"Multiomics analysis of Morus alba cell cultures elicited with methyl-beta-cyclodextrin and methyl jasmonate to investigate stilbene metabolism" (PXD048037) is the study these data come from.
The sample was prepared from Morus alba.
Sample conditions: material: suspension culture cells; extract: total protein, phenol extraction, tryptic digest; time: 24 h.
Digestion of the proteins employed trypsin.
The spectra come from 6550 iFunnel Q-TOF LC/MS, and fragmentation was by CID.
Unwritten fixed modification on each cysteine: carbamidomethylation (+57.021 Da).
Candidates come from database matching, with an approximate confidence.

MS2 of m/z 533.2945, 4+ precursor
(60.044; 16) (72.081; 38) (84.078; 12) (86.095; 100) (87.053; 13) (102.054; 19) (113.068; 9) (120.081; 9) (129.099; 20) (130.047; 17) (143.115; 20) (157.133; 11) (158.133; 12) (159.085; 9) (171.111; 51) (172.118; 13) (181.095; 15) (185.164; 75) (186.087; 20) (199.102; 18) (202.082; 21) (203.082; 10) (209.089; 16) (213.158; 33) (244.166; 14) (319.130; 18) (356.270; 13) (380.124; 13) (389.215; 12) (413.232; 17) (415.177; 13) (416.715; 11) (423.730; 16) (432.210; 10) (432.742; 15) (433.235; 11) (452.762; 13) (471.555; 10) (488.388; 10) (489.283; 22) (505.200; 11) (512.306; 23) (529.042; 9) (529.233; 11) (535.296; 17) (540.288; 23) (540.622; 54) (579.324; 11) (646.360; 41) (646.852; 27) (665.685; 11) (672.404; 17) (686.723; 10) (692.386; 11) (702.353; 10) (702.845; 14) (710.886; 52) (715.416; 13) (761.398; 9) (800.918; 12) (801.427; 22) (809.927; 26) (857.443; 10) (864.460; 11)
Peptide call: VIGIEPTESNILSGGKPGPHK
ID confidence: fairly confident, 90%
Alternatives: none
Mods: none
Calculated mass: 2129.1481 Da
Error: +0.4 ppm
Backbone bonds with an ion: 9 of 20
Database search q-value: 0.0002
From protein: Cysteine synthase (L484_020384, W9RQQ6)
Residues: 278-298
Neutral mass: 2129.149 Da
Peak labels: 60.044 immonium S, 72.081 immonium V, 86.095 immonium L/I, 102.054 immonium E, 171.111 int. IG, 185.164 a2, 202.082 int. SN, 213.158 b2, 389.215 y8++, 423.730 y9-H2O++, 432.742 y9++, 489.283 y10++, 512.306 b5, 529.042 parent-NH3++++, 535.296 y5, 540.288 y16+++, 646.360 y13++, 692.386 b7-H2O, 710.886 y14++, 761.398 y15++, 800.918 y16-H2O++, 801.427 y16-NH3++, 809.927 y16++, 864.460 y9